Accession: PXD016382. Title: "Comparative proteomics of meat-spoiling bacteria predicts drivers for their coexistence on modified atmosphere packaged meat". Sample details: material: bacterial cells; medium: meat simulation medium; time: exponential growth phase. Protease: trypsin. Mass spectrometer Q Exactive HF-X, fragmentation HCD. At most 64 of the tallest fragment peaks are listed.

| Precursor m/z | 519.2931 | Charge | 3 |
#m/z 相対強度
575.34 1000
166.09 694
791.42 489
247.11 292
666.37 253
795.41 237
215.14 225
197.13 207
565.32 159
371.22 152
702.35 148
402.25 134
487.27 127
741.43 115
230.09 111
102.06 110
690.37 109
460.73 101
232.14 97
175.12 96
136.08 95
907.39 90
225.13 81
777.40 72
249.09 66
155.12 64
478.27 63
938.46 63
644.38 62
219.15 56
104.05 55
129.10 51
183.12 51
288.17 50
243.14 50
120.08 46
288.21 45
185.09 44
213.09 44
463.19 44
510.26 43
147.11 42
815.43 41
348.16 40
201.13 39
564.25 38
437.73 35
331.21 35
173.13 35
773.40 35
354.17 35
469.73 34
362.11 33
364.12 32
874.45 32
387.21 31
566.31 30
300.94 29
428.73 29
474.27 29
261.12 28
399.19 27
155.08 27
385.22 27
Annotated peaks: 147.11 = y1 +K; 474.27 = y5; 644.38 = y7 +GL; 741.43 = y8 +P; 371.22 = y8^2+; 702.35 = b8; 815.43 = b9 +I; 129.10 = y1-H2O; 385.22 = y4-H2O
Top candidate: KGTGTAADIPGLAQAGK
Reliability: 90%
Chemical formula: C66H114N20O23 | Monoisotopic mass: 1554.8366 Da | Precursor error: +13.4 ppm | Matched intensity: 10% | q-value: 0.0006 | From protein: Peptidoglycan glycosyltransferase (CKN69_10375, A0A7Z8CZ41) | Protein positions: 551-567 | Protein's organism: Carnobacterium divergens | Order not shown by the fragments: K1-D8, G11-L12, A13-G16